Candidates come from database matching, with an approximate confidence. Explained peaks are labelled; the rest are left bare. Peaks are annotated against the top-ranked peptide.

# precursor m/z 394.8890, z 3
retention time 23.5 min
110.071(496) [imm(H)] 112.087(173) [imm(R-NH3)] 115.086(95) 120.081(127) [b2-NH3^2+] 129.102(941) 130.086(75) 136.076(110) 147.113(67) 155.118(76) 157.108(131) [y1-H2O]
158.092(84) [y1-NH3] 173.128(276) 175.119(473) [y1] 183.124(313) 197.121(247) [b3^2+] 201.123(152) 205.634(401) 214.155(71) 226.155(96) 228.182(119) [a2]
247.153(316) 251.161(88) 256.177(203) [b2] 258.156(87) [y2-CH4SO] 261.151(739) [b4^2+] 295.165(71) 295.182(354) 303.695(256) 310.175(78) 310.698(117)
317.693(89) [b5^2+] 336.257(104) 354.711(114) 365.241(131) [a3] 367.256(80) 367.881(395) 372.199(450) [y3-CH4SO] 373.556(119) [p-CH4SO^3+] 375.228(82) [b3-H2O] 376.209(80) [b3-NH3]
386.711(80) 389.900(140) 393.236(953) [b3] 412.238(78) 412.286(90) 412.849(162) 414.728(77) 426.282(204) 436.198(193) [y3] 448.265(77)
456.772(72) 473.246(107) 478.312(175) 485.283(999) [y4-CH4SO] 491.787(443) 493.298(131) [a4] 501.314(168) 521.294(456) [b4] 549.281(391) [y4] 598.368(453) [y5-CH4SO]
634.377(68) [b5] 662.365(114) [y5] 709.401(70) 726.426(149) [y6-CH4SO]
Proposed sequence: RVHQILNM[Oxidation]R
Reliability: 99%
Calculated monoisotopic mass: 1181.6451 Da
Explained intensity: 54%
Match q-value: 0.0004
Protein: Beta-catenin-like protein 1 (CTNNBL1, Q8WYA6)
Residues: 514-522
Protein's organism: Homo sapiens
Precursor neutral mass: 1181.645 Da

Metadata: Origin (species): Homo sapiens. The sample: extract: HLA-I bound peptides (immunoprecipitation). The peptides were analyzed without enzymatic digestion. These are HCD spectra acquired on Orbitrap Fusion Lumos.